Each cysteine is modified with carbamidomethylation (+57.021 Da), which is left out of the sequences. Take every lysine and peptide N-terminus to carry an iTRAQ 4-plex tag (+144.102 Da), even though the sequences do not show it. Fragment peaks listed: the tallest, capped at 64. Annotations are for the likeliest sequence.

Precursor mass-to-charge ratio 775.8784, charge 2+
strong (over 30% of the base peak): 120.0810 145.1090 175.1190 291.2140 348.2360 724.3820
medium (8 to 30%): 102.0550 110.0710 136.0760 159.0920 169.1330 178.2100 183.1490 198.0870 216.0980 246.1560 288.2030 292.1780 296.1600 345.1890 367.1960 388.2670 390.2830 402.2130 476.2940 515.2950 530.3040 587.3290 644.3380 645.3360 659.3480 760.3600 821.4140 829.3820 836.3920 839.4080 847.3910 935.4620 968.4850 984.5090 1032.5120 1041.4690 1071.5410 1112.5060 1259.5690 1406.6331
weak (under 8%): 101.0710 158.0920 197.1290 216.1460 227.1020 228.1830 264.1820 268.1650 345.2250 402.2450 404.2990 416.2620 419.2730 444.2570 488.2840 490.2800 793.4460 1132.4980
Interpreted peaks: y1 = 175.12, y2 = 288.20, y4 = 490.28, y6 = 724.38, y7 = 839.41, y9 = 1041.47, y10 = 1112.51, y11 = 1259.57, b1 = 292.18, b9 = 1132.50, y1-NH3 = 158.09, y3-NH3 = 402.21, a1 = 264.18, immonium F = 120.08, tag ion = 145.11
Shortlist:
#1 FFASDDSFAMIR - 0.99
Modifications: only the fixed ones; Theoretical neutral mass: 1549.7357 Da; Precursor error: +4.2 ppm; Bond coverage: 9 of 11; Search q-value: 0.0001; Neutral mass: 1549.742 Da; Cleavage: one end was not made by the enzyme; Residues the ladder does not order: S4-D5, S7-F8

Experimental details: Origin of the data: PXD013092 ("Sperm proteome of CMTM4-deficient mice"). organism=Mus musculus. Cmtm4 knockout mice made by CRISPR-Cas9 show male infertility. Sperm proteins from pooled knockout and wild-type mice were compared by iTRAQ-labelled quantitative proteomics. The sample: material: sperm; itraq mix: Cmtm4 knockout and wild type. Protein digestion was performed with trypsin. Acquired on Q Exactive.